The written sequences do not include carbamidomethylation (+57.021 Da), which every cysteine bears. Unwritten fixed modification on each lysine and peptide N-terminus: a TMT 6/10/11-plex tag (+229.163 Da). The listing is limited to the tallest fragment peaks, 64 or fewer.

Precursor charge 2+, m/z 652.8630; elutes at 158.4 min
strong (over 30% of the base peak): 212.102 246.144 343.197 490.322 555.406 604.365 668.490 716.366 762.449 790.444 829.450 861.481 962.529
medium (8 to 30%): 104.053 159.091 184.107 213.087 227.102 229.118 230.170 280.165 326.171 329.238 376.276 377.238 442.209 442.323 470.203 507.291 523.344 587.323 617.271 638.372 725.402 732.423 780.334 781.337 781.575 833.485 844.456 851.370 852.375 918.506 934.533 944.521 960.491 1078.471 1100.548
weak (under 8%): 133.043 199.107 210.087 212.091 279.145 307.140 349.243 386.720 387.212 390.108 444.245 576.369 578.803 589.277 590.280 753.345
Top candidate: FLNWATPNL
Chance of being right: 99%
Theoretical neutral mass: 1303.7128 Da; Share of listed intensity explained: 56%; Bonds covered: 7 of 8; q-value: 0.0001; Protein: Solute carrier family 25 member 20 (SLC25A20, A0ABI8AT07); Precursor neutral mass: 1303.711 Da; Order not shown by the fragments: N8-L9
Ions assigned: y2 = 246.144; y3 = 343.197; y4 = 444.245; b1 = 377.238; b2 = 490.322; b3 = 604.365; b4 = 790.444; b5 = 861.481; b6 = 962.529; y2-NH3 = 229.118; y3-NH3 = 326.171; b5-NH3 = 844.456; b6-H2O = 944.521; a1 = 349.243; a3 = 576.369; a4 = 762.449; a5 = 833.485; a6 = 934.533; PN-CO internal = 184.107; TP internal = 199.107; PN internal = 212.102; W immonium = 159.091; whole tag = 230.170

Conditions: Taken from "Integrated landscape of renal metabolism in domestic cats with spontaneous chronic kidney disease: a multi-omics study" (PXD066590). Taxon: Felis catus. Sample conditions: material: kidney medulla. The proteins underwent trypsin digestion. Instrument of acquisition: Orbitrap Fusion Lumos.